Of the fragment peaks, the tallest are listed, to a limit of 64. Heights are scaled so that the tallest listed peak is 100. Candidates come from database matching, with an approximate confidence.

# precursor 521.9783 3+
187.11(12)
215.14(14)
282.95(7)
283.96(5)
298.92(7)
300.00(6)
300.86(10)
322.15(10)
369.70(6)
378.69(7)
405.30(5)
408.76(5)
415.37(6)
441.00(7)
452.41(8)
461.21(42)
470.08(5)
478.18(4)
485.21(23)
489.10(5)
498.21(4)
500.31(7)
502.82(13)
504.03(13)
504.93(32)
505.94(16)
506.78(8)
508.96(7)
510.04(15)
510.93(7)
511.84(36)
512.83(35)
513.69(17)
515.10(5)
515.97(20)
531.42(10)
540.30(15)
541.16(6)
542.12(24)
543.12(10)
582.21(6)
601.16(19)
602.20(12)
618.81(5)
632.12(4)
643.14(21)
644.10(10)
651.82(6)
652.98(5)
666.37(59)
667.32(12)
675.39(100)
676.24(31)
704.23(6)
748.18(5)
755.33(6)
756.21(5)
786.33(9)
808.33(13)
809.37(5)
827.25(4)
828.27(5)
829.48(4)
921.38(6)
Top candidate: TILRPGGLLTGPPSGK
P(correct): 90%
PTMs: none | Elemental formula: C70H122N20O20 | Monoisotopic mass: 1562.9144 Da | Precursor error: -0.9 ppm | Bonds covered: 6 of 15 | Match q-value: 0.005 | Source protein: NAD(P)-binding domain-containing protein (KP509_10G087800, A0A8T2U710) | Taxon: Ceratopteris richardii | Precursor neutral mass: 1562.913 Da | Stretches of unproven order: T1-I2, R4-L8, P12-K16
Identified fragments: 675.39 [y(14)++], 666.37 [y(14)-H2O++], 461.21 [b(9)++], 511.84 [b(10)++], 542.12 [y(6)], 485.21 [y(5)], 643.14 [y(7)], 515.97 [p-H2O+++], 540.30 [b(11)++], 215.14 [b(2)], 502.82 [b(10)-H2O++], 808.33 [b(8)], 187.11 [a(2) or y(2)-NH3], 322.15 [y(7)++], 543.12 [y(6) iso1], 644.10 [y(7) iso1], 378.69 [y(8)++], 921.38 [b(9)], 809.37 [b(8) iso1], 618.81 [y(13)++]

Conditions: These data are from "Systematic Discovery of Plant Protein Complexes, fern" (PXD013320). The sample originates from Ceratopteris richardii. Recorded for this sample: run type: fraction series; material: frond extract; extract: native extract, size exclusion chromatography. Proteolysis was carried out with trypsin. Instrument of acquisition: Orbitrap Fusion. Low-resolution MS/MS; allow 0.5 m/z on fragment masses.